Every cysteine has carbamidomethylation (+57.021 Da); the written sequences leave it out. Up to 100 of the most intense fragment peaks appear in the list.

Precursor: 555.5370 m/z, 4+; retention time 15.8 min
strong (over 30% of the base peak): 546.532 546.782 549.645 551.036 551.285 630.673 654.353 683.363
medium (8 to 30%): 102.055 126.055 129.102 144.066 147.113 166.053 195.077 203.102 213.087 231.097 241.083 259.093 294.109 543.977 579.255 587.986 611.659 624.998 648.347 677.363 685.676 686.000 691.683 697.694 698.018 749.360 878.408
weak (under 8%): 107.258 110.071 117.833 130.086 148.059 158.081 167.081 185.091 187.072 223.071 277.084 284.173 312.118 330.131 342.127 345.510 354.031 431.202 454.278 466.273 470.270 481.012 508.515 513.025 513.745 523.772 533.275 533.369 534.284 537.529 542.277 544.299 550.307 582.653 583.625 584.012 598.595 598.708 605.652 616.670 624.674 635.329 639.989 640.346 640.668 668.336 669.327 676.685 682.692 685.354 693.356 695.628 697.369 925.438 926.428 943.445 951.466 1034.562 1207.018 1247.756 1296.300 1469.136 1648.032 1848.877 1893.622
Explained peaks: 147.113: y1; 284.173: y2; 454.278: y4; 549.645: y14(3+); 587.986: y15(3+); 630.673: y17(3+); 654.353: y18(3+); 683.363: y19(3+); 259.093: b2; 330.131: b3; 691.683: b19(3+); 129.102: y1-H2O; 130.086: y1-NH3; 241.083: b2-H2O; 312.118: b3-H2O; 144.066: a1; 231.097: a2; 551.036: prec-H2O(4+); 551.285: prec-NH3(4+); 187.072: int. AD; 102.055: imm(E); 110.071: imm(H)
Candidate sequences: {"(ac)-ESAGADTRPTVRPRNDVAHK": "strong"}
Theoretical neutral mass: 2218.1203 Da
Precursor mass error: -0.6 ppm
Explained intensity: 51%
Bond coverage: 8 of 19
Protein: NADH dehydrogenase [ubiquinone] iron-sulfur protein 3, mitochondrial (NDUFS3, O75489)
Protein positions: 37-56
Taxon: Homo sapiens

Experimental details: Organism of origin: Homo sapiens. For digestion, trypsin was used. Fragmentation | HCD.